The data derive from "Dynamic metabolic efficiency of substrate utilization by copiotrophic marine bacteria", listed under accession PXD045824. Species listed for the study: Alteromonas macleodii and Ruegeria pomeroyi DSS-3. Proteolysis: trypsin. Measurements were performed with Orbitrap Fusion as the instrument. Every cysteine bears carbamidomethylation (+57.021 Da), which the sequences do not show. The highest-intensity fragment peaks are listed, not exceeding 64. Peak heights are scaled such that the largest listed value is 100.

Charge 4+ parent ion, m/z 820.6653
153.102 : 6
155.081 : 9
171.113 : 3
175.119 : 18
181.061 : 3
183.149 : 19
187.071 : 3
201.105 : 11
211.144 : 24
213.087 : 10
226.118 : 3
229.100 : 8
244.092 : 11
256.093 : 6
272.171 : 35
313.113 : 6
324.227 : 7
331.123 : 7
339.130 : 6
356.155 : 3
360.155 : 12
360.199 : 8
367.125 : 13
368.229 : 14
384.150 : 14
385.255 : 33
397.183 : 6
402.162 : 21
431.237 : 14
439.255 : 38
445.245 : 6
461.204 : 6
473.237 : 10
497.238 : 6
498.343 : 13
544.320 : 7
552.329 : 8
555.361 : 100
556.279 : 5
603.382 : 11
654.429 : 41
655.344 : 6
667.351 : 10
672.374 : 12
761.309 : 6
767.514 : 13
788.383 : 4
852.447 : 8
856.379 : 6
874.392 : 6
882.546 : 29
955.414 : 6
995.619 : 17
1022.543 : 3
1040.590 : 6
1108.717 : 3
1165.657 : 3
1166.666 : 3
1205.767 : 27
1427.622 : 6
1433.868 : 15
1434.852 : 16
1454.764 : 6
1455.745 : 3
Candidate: GADSAPDFITVDGGEGGTGAAPMPLIDLVGLPLR
Estimated confidence: 90%
Not ruled out: none
Modifications: none
Chemical formula: C144H231N37O48S
Theoretical neutral mass: 3278.6493 Da
Mass error: -5.2 ppm
Explained intensity: 71%
Bond coverage: 16 of 33
Source protein: Glutamate synthase family protein (SPO3272, Q5LND9)
Species: Ruegeria pomeroyi
Neutral mass: 3278.632 Da
Fragment annotation:
153.102 : 6 (none)
155.081 : 9 (none)
171.113 : 3 (internal-GL)
175.119 : 18 (y1)
181.061 : 3 (none)
183.149 : 19 (internal-PL-CO)
187.071 : 3 (internal-AD)
201.105 : 11 (internal-PM-CO)
211.144 : 24 (internal-PL)
213.087 : 10 (internal-PD)
226.118 : 3 (none)
229.100 : 8 (internal-PM)
244.092 : 11 (b3)
256.093 : 6 (none)
272.171 : 35 (none)
313.113 : 6 (b4-H2O)
324.227 : 7 (internal-PLI)
331.123 : 7 (b4)
339.130 : 6 (none)
356.155 : 3 (none)
360.155 : 12 (internal-PDF)
360.199 : 8 (none)
367.125 : 13 (none)
368.229 : 14 (y3-NH3)
384.150 : 14 (b5-H2O)
385.255 : 33 (y3)
397.183 : 6 (none)
402.162 : 21 (b5)
431.237 : 14 (none)
439.255 : 38 (internal-PLID)
445.245 : 6 (none)
461.204 : 6 (none)
473.237 : 10 (internal-PDFI)
497.238 : 6 (none)
498.343 : 13 (y4)
544.320 : 7 (none)
552.329 : 8 (none)
555.361 : 100 (y5)
556.279 : 5 (none)
603.382 : 11 (y11++)
654.429 : 41 (y6)
655.344 : 6 (none)
667.351 : 10 (internal-PMPLID)
672.374 : 12 (none)
761.309 : 6 (b8)
767.514 : 13 (y7)
788.383 : 4 (none)
852.447 : 8 (none)
856.379 : 6 (b9-H2O)
874.392 : 6 (b9)
882.546 : 29 (y8)
955.414 : 6 (none)
995.619 : 17 (y9)
1022.543 : 3 (none)
1040.590 : 6 (none)
1108.717 : 3 (y10)
1165.657 : 3 (none)
1166.666 : 3 (none)
1205.767 : 27 (y11)
1427.622 : 6 (none)
1433.868 : 15 (y13)
1434.852 : 16 (none)
1454.764 : 6 (none)
1455.745 : 3 (none)